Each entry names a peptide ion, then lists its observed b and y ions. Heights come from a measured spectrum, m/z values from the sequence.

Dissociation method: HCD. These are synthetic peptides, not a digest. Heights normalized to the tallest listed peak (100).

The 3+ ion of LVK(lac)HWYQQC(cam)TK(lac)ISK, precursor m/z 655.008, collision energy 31
234.145   100.0 (y2)
147.113   81.5 (y1)
213.160   63.9 (b2)
899.477   62.8 (b6)
648.393   59.9 (y5)
347.229   36.1 (y3)
547.345   32.0 (y4)
550.335   26.1 (b4)
736.414   20.9 (b5)
808.423   18.5 (y6)
413.276   15.1 (b3)
450.242   11.5 (b6++)
532.774   9.7 (y8++)
368.711   9.6 (b5++)
936.482   9.6 (y7)
1155.595   9.5 (b8)
875.933   8.8 (y12++)
275.671   8.1 (b4++)
514.272   5.5 (b7++)
1027.536   4.3 (b7)
1227.604   1.0 (y9)

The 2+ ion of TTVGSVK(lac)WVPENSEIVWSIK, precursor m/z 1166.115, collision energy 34
1301.674   100.0 (y11)
533.308   44.9 (y4)
632.377   27.7 (y5)
1400.742   19.8 (y12)
347.229   16.5 (y3)
203.103   12.5 (b2)
1586.821   11.8 (y13)
1030.557   10.2 (b9)
745.461   10.1 (y6)
260.197   9.7 (y2)
147.113   9.2 (y1)
302.171   8.2 (b3)
961.535   5.3 (y8)
931.488   4.8 (b8)
545.293   4.2 (b6)

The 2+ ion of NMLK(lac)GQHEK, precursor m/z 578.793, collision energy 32
798.410   100.0 (y6)
598.294   96.3 (y5)
147.113   84.1 (y1)
911.495   83.5 (y7)
246.091   82.7 (b2)
359.175   48.5 (b3)
413.214   31.4 (y3)
456.251   27.7 (y7++)
399.709   19.6 (y6++)
521.771   16.6 (y8++)
276.155   12.1 (y2)
441.219   8.0 (b7++)
559.291   7.5 (b4)
541.273   5.5 (y4)
881.430   4.8 (b7)
616.312   4.6 (b5)
1042.535   4.3 (y8)
1010.472   4.0 (b8)
744.371   1.1 (b6)
505.740   1.1 (b8++)
271.140   0.9 (y4++)

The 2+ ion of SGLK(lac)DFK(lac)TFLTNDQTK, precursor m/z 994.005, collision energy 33
1067.537   100.0 (y9)
706.337   80.5 (y6)
966.489   68.5 (y8)
819.421   52.2 (y7)
1529.748   50.1 (y12)
1267.653   47.6 (y10)
605.289   46.0 (y5)
258.145   35.0 (b3)
147.113   28.3 (y1)
1414.721   27.1 (y11)
458.261   25.5 (b4)
491.246   22.5 (y4)
573.288   20.4 (b5)
720.356   17.0 (b6)
248.160   16.6 (y2)
376.219   13.2 (y3)
641.340   8.1 (b10++)